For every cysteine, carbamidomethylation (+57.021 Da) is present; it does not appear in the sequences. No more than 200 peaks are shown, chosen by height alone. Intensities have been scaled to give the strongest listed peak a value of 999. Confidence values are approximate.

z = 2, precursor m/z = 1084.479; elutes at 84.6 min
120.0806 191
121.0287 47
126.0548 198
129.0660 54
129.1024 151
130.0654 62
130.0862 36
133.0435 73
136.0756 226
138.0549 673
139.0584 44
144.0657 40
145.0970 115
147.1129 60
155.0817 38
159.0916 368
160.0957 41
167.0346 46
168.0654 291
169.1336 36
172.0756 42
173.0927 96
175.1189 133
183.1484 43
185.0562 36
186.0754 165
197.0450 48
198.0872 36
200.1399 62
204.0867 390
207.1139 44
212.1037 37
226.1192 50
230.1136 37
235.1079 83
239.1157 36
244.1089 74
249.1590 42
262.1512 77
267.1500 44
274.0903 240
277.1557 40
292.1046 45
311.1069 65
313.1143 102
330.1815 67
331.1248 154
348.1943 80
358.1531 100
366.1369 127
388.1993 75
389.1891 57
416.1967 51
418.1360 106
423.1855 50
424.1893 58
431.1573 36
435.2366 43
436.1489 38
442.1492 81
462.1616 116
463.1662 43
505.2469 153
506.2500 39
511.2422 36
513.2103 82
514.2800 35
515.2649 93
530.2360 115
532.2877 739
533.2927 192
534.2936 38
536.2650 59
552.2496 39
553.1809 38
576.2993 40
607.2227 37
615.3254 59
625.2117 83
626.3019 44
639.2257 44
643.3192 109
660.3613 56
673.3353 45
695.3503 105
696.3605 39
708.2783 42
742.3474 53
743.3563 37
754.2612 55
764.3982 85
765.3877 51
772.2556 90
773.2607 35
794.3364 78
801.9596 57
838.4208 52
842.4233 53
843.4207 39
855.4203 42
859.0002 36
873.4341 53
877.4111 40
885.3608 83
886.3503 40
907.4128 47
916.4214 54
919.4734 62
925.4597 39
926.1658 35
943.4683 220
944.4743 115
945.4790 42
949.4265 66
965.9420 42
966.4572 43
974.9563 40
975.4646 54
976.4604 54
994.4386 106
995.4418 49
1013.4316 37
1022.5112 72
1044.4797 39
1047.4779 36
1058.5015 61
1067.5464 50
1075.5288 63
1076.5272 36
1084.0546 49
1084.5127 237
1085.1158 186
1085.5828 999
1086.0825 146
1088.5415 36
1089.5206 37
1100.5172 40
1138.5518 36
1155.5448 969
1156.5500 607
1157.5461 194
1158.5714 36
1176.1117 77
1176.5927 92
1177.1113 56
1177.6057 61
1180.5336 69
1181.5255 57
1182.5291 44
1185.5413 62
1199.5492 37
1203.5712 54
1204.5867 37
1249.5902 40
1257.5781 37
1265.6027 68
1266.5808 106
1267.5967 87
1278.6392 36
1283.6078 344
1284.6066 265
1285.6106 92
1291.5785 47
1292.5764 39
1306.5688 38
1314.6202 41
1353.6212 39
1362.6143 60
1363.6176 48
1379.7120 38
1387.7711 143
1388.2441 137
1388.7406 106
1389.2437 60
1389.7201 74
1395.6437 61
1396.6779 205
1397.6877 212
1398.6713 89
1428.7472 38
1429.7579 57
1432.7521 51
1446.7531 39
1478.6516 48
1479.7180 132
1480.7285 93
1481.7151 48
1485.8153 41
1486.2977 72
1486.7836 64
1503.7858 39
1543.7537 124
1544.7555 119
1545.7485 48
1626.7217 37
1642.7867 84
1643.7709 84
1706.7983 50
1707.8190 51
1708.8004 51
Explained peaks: 175.1189 (y1), 435.2366 (y3), 532.2877 (y4), 695.3503 (y5), 842.4233 (y6), 943.4683 (y7), 1058.5015 (y8), 1155.5448 (y9), 1283.6078 (y10), 1396.6779 (y11), 1543.7537 (y12), 1706.7983 (y13), 331.1248 (b3), 462.1616 (b4), 772.2556 (b6), 885.3608 (b7), 514.2800 (y4-H2O), 515.2649 (y4-NH3), 925.4597 (y7-H2O), 1265.6027 (y10-H2O), 1266.5808 (y10-NH3), 1479.7180 (y12-CH4SO), 1642.7867 (y13-CH4SO), 185.0562 (b2-H2O), 313.1143 (b3-H2O), 607.2227 (b5-H2O), 754.2612 (b6-H2O), 424.1893 (internal-YM(ox)I), 442.1492 (internal-MYM(ox)), 505.2469 (internal-FYPP), 552.2496 (internal-YM(ox)IQ), 120.0806 (immonium F), 136.0756 (immonium Y), 463.1662 (b4+i), 506.2500 (internal-FYPP+i), 533.2927 (y4+i), 534.2936 (y4+2i), 773.2607 (b6+i), 843.4207 (y6+i), 944.4743 (y7+i), 945.4790 (y7+2i), 1156.5500 (y9+i), 1157.5461 (y9+2i), 1284.6066 (y10+i), 1285.6106 (y10+2i), 1397.6877 (y11+i), 1480.7285 (y12-CH4SO+i), 1544.7555 (y12+i), 1545.7485 (y12+2i)
Call: DSQMYM(ox)IQPDTFYPPYR
How sure: moderate, 80%
Not ruled out: DSQM(ox)YMIQPDTFYPPYR (very weak, 15%)
Positional isomers that this scan does not fully resolve.
Protein match: Fibrinogen beta chain (fgb, A0A8C4DSN1); Protein positions: 254-270; Organism: Dicentrarchus labrax; Neutral mass: 2166.943 Da

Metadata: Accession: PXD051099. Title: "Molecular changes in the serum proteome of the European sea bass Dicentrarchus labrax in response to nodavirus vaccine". The analysed material came from Dicentrarchus labrax. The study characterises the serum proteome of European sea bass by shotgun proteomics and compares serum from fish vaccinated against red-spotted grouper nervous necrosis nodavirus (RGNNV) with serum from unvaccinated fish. The sample: material: blood serum. Proteolysis was carried out with trypsin. These spectra were measured on Orbitrap Exploris 480.